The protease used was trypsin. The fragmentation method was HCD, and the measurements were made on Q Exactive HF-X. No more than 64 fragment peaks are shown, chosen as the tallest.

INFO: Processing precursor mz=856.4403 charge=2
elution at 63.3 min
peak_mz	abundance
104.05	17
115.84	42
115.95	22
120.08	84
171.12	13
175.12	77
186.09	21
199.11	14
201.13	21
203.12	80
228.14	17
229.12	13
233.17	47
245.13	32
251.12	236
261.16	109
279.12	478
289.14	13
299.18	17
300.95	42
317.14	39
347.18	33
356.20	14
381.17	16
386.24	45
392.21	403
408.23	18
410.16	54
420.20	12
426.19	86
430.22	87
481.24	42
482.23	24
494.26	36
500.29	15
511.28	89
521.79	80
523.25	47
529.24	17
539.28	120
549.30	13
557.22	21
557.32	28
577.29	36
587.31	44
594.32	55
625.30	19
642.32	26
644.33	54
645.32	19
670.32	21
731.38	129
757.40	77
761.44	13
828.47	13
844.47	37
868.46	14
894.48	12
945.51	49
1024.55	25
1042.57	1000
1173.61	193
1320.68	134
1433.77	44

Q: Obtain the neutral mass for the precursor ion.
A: Taking the proton mass 1.00728 off the m/z and then multiplying by 2 gives 1710.866 Da.

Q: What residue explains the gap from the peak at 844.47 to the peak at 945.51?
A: Taking the difference yields 101.04, in agreement with threonine (T), residue mass 101.05.

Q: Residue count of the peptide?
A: It contains 15 residues.

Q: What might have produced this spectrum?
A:
1) FMLFMPTISSGPIDR (99%)

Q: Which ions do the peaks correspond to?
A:
* 175.12 = y1
* 500.29 = y4
* 731.38 = y7
* 844.47 = y8
* 945.51 = y9
* 1042.57 = y10
* 521.79 = y10^2
* 1173.61 = y11
* 587.31 = y11^2
* 1320.68 = y12
* 1433.77 = y13
* 279.12 = b2
* 392.21 = b3
* 539.28 = b4
* 670.32 = b5
* 1024.55 = y10-H2O
* 251.12 = a2
* 511.28 = a4
* 642.32 = a5
* 171.12 = internal PT-CO
* 199.11 = internal PT
* 201.13 = internal IS
* 229.12 = internal ID
* 233.17 = internal LF-CO
* 245.13 = internal ML
* 261.16 = internal LF
* 523.25 = internal MLFM
* 104.05 = imm(M)
* 120.08 = imm(F)

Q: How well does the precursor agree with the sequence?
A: Compared with the calculated m/z (856.4309), the error amounts to +10.9 ppm.

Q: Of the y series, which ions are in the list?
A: y1, y4, y7, y8, y9, y10, y11, y12 and y13.

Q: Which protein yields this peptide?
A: Teichoic acid D-alanyltransferase (dltB, A0AB35FYF0, Leuconostoc gelidum), residues 151 to 165 (shared; other genes: 2).

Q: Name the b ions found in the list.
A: b2, b3, b4 and b5.